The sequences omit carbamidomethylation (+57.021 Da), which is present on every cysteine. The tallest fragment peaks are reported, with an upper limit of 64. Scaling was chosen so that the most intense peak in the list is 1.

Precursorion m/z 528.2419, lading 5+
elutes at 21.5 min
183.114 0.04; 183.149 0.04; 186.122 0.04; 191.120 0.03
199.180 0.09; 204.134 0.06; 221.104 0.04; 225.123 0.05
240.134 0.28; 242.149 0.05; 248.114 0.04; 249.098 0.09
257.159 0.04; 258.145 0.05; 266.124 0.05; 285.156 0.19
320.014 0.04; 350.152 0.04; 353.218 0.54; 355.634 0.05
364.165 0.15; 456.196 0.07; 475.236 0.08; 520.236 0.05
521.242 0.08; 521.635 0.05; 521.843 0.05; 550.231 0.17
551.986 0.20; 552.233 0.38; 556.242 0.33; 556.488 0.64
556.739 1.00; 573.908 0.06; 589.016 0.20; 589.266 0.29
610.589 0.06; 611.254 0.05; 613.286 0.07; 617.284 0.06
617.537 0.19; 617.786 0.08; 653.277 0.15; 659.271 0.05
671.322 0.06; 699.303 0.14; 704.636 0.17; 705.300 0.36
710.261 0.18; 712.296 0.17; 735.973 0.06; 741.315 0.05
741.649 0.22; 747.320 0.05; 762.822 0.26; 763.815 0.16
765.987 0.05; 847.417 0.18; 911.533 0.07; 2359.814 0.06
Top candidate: GNLIQHQQGHTGERAYHCGECGK - 0.90
Modified residues: only the fixed ones
Formula: C107H165N39O36S2
Calculated monoisotopic mass: 2636.1721 Da
Precursor error: +0.4 ppm
Intensity explained: 19%
Cleavages seen: 10 of 22
Residues whose order the peaks leave open: G1-L3, H6-H10, E13-H17, G19-E20, G22-K23
Assignments:
183.114 0.04 unassigned; 183.149 0.04 unassigned; 186.122 0.04 y2-H2O; 191.120 0.03 unassigned
199.180 0.09 unassigned; 204.134 0.06 y2; 221.104 0.04 unassigned; 225.123 0.05 unassigned
240.134 0.28 unassigned; 242.149 0.05 unassigned; 248.114 0.04 unassigned; 249.098 0.09 unassigned
257.159 0.04 a3; 258.145 0.05 unassigned; 266.124 0.05 unassigned; 285.156 0.19 b3
320.014 0.04 unassigned; 350.152 0.04 unassigned; 353.218 0.54 unassigned; 355.634 0.05 y6 2+
364.165 0.15 y3; 456.196 0.07 y11 3+; 475.236 0.08 unassigned; 520.236 0.05 unassigned
521.242 0.08 unassigned; 521.635 0.05 unassigned; 521.843 0.05 unassigned; 550.231 0.17 y5
551.986 0.20 unassigned; 552.233 0.38 unassigned; 556.242 0.33 unassigned; 556.488 0.64 unassigned
556.739 1.00 unassigned; 573.908 0.06 unassigned; 589.016 0.20 unassigned; 589.266 0.29 unassigned
610.589 0.06 unassigned; 611.254 0.05 unassigned; 613.286 0.07 unassigned; 617.284 0.06 unassigned
617.537 0.19 unassigned; 617.786 0.08 unassigned; 653.277 0.15 unassigned; 659.271 0.05 unassigned
671.322 0.06 unassigned; 699.303 0.14 unassigned; 704.636 0.17 y18 3+; 705.300 0.36 unassigned
710.261 0.18 y6; 712.296 0.17 y12 2+; 735.973 0.06 unassigned; 741.315 0.05 unassigned
741.649 0.22 unassigned; 747.320 0.05 y19 3+; 762.822 0.26 y13 2+; 763.815 0.16 unassigned
765.987 0.05 unassigned; 847.417 0.18 unassigned; 911.533 0.07 unassigned; 2359.814 0.06 unassigned

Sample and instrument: This sample is of Homo sapiens origin. Proteins were cut into peptides with trypsin. Spectra were acquired by HCD fragmentation.